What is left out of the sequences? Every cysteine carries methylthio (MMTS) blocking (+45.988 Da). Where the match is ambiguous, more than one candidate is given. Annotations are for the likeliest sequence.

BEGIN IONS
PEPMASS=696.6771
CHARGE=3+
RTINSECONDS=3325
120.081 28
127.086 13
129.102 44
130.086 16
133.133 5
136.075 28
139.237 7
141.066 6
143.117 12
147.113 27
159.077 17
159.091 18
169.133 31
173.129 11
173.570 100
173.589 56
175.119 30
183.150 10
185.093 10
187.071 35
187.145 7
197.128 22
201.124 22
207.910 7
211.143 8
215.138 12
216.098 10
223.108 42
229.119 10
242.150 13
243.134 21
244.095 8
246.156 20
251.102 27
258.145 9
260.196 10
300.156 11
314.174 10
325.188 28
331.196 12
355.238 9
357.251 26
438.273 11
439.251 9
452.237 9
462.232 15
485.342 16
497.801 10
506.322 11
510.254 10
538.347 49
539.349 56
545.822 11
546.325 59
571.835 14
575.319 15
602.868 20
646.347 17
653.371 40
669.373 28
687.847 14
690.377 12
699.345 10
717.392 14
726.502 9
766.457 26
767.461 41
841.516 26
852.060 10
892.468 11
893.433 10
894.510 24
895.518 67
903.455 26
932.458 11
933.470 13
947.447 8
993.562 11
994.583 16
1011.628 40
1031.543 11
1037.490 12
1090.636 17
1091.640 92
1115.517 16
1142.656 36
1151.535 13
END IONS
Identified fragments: {"175.12": "y1", "246.16": "y2", "462.23": "y4", "575.32": "y5", "646.35": "y6", "717.39": "y7", "903.46": "y9", "452.24": "y9 2+", "243.13": "b2", "314.17": "b3", "223.11": "y4-NH3 2+", "215.14": "a2"}
Match: LEAAVTQSEQQGEAALTDAR, probability 0.90
Mods: none
Precursor mass error: -1.7 ppm
Intensity explained: 13%
Organism: Mus musculus
Precursor neutral mass: 2087.009 Da
Residues the ladder does not order: L1-E2, A4-Q11, G12-E13, T17-D18

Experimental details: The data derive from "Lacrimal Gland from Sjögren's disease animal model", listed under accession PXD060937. This sample is of Mus musculus origin. Recorded for this sample: material: lacrimal gland; strain: BALB/c; health: healthy control; time: 38 weeks of age; extract: urea lysate, S-Trap tryptic digest. Enzymatic digestion was performed using trypsin. Setup: Orbitrap Fusion ETD, HCD.